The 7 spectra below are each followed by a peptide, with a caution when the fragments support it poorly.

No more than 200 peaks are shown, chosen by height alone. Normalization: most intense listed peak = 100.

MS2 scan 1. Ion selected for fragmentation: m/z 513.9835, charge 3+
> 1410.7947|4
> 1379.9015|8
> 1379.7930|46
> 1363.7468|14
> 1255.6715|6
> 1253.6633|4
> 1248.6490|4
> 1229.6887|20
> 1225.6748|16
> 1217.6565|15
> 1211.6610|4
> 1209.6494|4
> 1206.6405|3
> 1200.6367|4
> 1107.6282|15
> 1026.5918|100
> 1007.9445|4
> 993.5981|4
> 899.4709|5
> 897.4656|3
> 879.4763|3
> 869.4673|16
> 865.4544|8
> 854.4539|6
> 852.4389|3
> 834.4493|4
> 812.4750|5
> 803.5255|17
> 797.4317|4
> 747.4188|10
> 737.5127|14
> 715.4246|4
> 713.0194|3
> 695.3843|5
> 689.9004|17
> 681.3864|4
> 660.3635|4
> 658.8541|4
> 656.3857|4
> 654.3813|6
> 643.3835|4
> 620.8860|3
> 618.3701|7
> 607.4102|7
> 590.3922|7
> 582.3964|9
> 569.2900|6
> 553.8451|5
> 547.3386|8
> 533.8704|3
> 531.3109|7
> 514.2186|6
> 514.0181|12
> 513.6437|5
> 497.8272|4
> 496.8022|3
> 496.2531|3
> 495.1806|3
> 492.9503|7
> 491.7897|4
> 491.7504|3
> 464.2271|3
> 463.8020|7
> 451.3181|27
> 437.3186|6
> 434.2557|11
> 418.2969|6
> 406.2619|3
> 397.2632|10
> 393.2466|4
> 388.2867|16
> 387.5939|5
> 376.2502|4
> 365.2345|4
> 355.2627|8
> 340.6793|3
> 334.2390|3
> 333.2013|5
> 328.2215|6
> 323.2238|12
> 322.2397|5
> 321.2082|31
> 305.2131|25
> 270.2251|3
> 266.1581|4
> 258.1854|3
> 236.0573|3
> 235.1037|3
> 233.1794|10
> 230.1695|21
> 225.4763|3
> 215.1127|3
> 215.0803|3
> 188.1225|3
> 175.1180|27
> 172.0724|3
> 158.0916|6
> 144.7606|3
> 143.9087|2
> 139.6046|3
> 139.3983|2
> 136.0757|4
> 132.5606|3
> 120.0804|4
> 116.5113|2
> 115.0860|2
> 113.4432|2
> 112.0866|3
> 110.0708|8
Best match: [TMTpro]-EIAESVRK[TMTpro], probability 0.45; [TMTpro]-ELAESVRK[TMTpro], probability 0.45
Mass alone cannot separate the I and L versions.
Precursor neutral mass: 1538.929 Da
Interpreted peaks for the first candidate: 451.3181 is y1+ | 397.2632 is y4++ | 993.5981 is y6+ | 553.8451 is y7++ | 434.2557 is b1+ | 547.3386 is b2+ | 618.3701 is b3+ | 747.4188 is b4+ | 834.4493 is b5+ | 406.2619 is a1+ | 112.0866 is R-NH3 immonium | 305.2131 is whole tag

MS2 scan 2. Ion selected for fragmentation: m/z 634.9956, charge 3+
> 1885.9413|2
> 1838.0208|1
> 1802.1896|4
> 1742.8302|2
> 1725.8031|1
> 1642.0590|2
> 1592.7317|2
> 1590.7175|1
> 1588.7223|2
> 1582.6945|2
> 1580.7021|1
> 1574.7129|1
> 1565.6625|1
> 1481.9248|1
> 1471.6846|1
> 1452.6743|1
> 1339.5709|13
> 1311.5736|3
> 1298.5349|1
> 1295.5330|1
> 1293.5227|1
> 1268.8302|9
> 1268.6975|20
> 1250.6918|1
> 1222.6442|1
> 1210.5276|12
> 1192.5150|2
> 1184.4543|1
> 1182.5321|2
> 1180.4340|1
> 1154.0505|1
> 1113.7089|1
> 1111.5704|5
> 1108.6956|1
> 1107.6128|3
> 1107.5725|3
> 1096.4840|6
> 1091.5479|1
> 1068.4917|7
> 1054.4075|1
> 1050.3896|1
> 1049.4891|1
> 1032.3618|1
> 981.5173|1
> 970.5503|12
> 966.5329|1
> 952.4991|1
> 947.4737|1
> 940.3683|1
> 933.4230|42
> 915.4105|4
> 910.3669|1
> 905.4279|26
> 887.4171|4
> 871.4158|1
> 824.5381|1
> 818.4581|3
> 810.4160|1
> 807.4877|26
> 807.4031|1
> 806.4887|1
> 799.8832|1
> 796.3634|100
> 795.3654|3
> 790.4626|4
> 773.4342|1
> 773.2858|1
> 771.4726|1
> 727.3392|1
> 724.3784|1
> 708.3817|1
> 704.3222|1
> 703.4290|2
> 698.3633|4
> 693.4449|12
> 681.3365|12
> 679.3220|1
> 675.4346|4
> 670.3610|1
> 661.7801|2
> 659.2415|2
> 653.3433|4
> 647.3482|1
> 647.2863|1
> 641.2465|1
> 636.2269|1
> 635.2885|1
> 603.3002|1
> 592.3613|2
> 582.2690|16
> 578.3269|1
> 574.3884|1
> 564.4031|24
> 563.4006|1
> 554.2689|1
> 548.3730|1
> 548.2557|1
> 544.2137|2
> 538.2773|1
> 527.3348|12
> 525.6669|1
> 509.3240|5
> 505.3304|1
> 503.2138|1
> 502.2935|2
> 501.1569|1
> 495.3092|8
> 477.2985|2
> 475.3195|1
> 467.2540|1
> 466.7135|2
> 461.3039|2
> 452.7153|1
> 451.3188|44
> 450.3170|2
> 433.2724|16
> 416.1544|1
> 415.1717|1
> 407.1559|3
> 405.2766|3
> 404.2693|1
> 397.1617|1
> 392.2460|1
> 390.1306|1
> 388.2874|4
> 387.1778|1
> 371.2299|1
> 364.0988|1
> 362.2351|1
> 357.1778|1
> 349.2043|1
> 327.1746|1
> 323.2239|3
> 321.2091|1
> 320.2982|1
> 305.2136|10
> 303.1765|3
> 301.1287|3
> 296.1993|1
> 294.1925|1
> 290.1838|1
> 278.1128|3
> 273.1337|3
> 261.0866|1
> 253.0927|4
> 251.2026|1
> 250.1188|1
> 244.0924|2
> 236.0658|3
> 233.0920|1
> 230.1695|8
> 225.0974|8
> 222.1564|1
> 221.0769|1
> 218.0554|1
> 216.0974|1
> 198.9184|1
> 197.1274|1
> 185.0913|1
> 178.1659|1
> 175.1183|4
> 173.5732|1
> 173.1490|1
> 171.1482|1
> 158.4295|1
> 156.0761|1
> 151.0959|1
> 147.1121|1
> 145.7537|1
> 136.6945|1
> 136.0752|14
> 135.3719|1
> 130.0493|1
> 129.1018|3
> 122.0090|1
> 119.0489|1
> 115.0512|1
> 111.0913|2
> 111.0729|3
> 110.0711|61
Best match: [+304.2071]-QC[+45.9877]VDHYNEIK[+304.2071], probability 0.90
Precursor neutral mass: 1901.965 Da
Interpreted peaks: 451.3188 is y1+ | 564.4031 is y2+ | 693.4449 is y3+ | 807.4877 is y4+ | 970.5503 is y5+ | 1107.6128 is y6+ | 1222.6442 is y7+ | 433.2724 is b1+ | 582.2690 is b2+ | 681.3365 is b3+ | 796.3634 is b4+ | 933.4230 is b5+ | 1096.4840 is b6+ | 1210.5276 is b7+ | 1339.5709 is b8+ | 675.4346 is y3-H2O+ | 790.4626 is y4-NH3+ | 727.3392 is y9-NH3++ | 915.4105 is b5-H2O+ | 1192.5150 is b7-H2O+ | 661.7801 is b8-NH3++ | 405.2766 is a1+ | 554.2689 is a2+ | 653.3433 is a3+ | 905.4279 is a5+ | 1068.4917 is a6+ | 1182.5321 is a7+ | 1311.5736 is a8+ | 216.0974 is int. NE-CO | 225.0974 is int. DH-CO | 244.0924 is int. NE | 250.1188 is int. YN-CO | 253.0927 is int. DH | 273.1337 is int. HY-CO | 278.1128 is int. YN | 301.1287 is int. HY | 357.1778 is int. NEI | 364.0988 is int. C[+45.9877]VD | 407.1559 is int. YNE | 415.1717 is int. HYN | 416.1544 is int. DHY | 501.1569 is int. C[+45.9877]VDH | 544.2137 is int. HYNE | 110.0711 is H immonium | 136.0752 is Y immonium | 305.2136 is whole tag | 111.0729 is H immonium 13C

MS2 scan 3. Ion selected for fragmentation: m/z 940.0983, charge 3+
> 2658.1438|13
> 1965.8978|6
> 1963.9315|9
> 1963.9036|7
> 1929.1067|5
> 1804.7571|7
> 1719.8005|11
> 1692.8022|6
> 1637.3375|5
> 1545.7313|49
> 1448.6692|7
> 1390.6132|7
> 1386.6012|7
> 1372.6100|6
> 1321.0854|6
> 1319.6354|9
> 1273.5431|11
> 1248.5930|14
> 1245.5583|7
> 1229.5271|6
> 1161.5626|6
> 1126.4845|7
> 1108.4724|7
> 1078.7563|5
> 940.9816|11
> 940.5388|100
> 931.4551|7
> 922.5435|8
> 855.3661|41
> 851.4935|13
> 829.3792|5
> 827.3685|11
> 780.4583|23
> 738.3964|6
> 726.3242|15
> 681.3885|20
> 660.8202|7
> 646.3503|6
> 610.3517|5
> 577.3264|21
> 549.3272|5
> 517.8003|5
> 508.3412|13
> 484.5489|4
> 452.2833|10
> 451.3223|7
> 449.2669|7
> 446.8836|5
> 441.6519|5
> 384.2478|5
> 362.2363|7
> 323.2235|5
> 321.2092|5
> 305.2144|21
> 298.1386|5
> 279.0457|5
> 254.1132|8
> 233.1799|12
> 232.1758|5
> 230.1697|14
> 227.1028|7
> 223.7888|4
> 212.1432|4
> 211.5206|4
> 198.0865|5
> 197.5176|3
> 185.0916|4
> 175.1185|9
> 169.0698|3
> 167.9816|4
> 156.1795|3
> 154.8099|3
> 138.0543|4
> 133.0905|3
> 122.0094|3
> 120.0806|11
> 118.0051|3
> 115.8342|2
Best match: [+304.2071]-GSQC[+45.9877]EPSSFPEASSSSSGC[+45.9877]K[+304.2071]R, probability 0.90
Precursor neutral mass: 2817.273 Da
Interpreted peaks: 175.1185 is y1+ | 1161.5626 is y8+ | 1248.5930 is y9+ | 1319.6354 is y10+ | 1448.6692 is y11+ | 1545.7313 is y12+ | 1692.8022 is y13+ | 1963.9036 is y16+ | 362.2363 is b1+ | 449.2669 is b2+ | 577.3264 is b3+ | 726.3242 is b4+ | 855.3661 is b5+ | 1126.4845 is b8+ | 1273.5431 is b9+ | 1108.4724 is b8-H2O+ | 549.3272 is a3+ | 827.3685 is a5+ | 1245.5583 is a9+ | 298.1386 is int. PEA | 120.0806 is F immonium | 305.2144 is whole tag

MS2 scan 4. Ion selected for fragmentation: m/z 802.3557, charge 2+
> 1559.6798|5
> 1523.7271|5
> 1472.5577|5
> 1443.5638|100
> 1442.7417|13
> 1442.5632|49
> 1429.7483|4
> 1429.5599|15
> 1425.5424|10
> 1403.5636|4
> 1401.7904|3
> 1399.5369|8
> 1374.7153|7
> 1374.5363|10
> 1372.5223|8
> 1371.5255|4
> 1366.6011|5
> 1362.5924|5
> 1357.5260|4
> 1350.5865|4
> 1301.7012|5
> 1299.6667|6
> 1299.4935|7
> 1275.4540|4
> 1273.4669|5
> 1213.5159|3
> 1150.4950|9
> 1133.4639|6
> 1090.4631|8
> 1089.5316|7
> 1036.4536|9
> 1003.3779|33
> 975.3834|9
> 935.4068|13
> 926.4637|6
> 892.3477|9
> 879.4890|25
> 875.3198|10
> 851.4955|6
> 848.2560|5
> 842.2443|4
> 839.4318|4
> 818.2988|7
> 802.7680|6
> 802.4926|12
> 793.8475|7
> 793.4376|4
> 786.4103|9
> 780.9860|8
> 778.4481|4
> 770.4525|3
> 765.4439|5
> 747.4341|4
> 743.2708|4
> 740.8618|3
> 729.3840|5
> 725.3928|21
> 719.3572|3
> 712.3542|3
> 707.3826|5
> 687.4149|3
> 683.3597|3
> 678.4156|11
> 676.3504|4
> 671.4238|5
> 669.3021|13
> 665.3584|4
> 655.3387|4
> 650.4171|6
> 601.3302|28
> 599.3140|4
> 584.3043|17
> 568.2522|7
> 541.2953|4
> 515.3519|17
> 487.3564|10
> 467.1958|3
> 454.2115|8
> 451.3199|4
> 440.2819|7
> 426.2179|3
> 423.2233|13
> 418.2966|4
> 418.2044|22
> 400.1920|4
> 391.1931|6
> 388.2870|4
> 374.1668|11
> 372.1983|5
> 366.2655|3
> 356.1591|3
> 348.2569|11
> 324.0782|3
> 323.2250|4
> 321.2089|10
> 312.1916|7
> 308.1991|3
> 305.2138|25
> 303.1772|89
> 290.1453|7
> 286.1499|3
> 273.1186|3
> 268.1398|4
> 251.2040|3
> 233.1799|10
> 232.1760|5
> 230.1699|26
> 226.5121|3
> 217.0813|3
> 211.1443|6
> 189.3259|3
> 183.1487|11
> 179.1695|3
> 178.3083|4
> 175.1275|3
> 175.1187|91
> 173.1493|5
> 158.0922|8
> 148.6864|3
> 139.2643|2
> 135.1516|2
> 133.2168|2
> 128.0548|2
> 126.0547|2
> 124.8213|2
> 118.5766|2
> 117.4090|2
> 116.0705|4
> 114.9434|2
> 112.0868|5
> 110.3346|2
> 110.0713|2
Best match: [+304.2071]-C[+45.9877]NTC[+45.9877]GQPITDR, probability 0.90
Precursor neutral mass: 1602.697 Da
Interpreted peaks: 175.1187 is y1+ | 290.1453 is y2+ | 391.1931 is y3+ | 601.3302 is y5+ | 729.3840 is y6+ | 786.4103 is y7+ | 935.4068 is y8+ | 1036.4536 is y9+ | 1150.4950 is y10+ | 454.2115 is b1+ | 568.2522 is b2+ | 669.3021 is b3+ | 818.2988 is b4+ | 875.3198 is b5+ | 1003.3779 is b6+ | 1213.5159 is b8+ | 158.0922 is y1-NH3+ | 273.1186 is y2-NH3+ | 374.1668 is y3-NH3+ | 584.3043 is y5-NH3+ | 1133.4639 is y10-NH3+ | 426.2179 is a1+ | 975.3834 is a6+ | 793.8475 is precursor-NH3++ | 312.1916 is int. PIT | 112.0868 is R-NH3 immonium | 305.2138 is whole tag | 135.1516 is reporter

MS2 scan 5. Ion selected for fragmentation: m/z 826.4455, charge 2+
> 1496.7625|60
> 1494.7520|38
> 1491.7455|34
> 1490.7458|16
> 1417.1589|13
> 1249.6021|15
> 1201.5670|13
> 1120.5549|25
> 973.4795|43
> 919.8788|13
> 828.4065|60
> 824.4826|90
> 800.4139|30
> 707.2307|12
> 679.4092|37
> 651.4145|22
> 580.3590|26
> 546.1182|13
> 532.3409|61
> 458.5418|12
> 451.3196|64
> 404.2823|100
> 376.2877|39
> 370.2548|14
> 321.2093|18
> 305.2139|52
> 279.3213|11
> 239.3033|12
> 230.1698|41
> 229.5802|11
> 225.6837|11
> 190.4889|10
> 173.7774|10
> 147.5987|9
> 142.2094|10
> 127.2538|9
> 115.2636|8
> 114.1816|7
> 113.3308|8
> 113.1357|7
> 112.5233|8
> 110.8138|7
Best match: [+304.2071]-VQFC[+45.9877]PFEK[+304.2071], probability 0.90
Precursor neutral mass: 1650.876 Da
Interpreted peaks: 451.3196 is y1+ | 580.3590 is y2+ | 824.4826 is y4+ | 973.4795 is y5+ | 1120.5549 is y6+ | 404.2823 is b1+ | 532.3409 is b2+ | 679.4092 is b3+ | 828.4065 is b4+ | 1201.5670 is b7+ | 376.2877 is a1+ | 651.4145 is a3+ | 800.4139 is a4+ | 305.2139 is whole tag

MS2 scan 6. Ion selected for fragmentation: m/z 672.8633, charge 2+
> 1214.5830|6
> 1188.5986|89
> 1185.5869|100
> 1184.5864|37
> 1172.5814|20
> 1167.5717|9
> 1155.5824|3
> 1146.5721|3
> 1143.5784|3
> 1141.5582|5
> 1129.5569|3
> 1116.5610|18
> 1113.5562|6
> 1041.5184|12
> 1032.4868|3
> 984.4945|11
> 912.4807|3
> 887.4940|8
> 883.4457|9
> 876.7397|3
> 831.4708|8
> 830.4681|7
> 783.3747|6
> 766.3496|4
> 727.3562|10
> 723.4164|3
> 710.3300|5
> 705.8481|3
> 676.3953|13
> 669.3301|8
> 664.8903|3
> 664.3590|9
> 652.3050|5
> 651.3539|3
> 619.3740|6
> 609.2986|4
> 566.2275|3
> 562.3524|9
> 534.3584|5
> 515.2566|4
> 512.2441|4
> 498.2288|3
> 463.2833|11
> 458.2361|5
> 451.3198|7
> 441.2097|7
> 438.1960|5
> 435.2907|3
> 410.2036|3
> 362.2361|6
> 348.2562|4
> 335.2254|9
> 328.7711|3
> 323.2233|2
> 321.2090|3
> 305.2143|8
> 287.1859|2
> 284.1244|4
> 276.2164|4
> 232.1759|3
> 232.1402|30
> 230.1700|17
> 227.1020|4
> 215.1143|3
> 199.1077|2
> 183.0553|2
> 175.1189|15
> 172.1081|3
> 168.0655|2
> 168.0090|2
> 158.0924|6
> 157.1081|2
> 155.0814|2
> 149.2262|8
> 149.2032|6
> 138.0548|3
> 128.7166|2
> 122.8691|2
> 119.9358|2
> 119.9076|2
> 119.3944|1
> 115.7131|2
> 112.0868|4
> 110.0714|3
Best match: [TMTpro]-GTVGGPGGPEGR, probability 0.99
Precursor neutral mass: 1343.712 Da | Stretches of unproven order: P6-G7, P9-E10
Interpreted peaks: 175.1189 is y1+ | 232.1402 is y2+ | 458.2361 is y4+ | 515.2566 is y5+ | 669.3301 is y7+ | 783.3747 is y9+ | 362.2361 is b1+ | 463.2833 is b2+ | 562.3524 is b3+ | 619.3740 is b4+ | 676.3953 is b5+ | 830.4681 is b7+ | 887.4940 is b8+ | 157.1081 is y1-H2O+ | 158.0924 is y1-NH3+ | 215.1143 is y2-NH3+ | 441.2097 is y4-NH3+ | 498.2288 is y5-NH3+ | 652.3050 is y7-NH3+ | 766.3496 is y9-NH3+ | 435.2907 is a2+ | 534.3584 is a3+ | 284.1244 is int. GPE | 438.1960 is int. PGGPE | 112.0868 is R-NH3 immonium | 305.2143 is whole tag

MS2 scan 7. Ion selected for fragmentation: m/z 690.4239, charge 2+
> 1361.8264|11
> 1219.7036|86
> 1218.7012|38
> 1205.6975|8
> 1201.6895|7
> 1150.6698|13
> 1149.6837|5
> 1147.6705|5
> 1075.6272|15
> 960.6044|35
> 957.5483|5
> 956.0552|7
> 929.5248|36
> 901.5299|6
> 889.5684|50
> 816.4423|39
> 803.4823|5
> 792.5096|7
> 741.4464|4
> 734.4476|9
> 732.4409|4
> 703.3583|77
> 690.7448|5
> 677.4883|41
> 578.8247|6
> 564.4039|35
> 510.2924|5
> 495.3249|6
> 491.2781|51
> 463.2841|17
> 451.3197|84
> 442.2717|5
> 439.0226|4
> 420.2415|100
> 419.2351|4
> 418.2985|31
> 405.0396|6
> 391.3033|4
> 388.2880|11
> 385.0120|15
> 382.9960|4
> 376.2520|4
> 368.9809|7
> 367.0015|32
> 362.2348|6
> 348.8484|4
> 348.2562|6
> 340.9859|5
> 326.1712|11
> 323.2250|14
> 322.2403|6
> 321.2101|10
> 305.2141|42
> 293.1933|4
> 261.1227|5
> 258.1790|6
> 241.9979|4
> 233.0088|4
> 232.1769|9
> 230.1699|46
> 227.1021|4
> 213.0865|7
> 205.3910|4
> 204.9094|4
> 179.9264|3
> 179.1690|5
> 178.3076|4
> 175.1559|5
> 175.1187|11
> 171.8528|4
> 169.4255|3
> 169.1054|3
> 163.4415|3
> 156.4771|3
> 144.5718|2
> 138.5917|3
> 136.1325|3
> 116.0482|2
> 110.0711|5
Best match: [TMTpro]-DAPDILK[TMTpro], probability 0.65; [TMTpro]-DAPDLLK[TMTpro], probability 0.30
Mass alone cannot separate the I and L versions.
Precursor neutral mass: 1378.833 Da
Interpreted peaks for the first candidate: 451.3197 is y1+ | 564.4039 is y2+ | 677.4883 is y3+ | 792.5096 is y4+ | 889.5684 is y5+ | 960.6044 is y6+ | 420.2415 is b1+ | 491.2781 is b2+ | 703.3583 is b4+ | 816.4423 is b5+ | 929.5248 is b6+ | 463.2841 is a2+ | 901.5299 is a6+ | 213.0865 is int. PD | 326.1712 is int. PDI | 305.2141 is whole tag

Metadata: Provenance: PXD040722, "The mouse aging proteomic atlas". The sample comes from Mus musculus. The protease here was trypsin. MS/MS acquired on Orbitrap Fusion Lumos.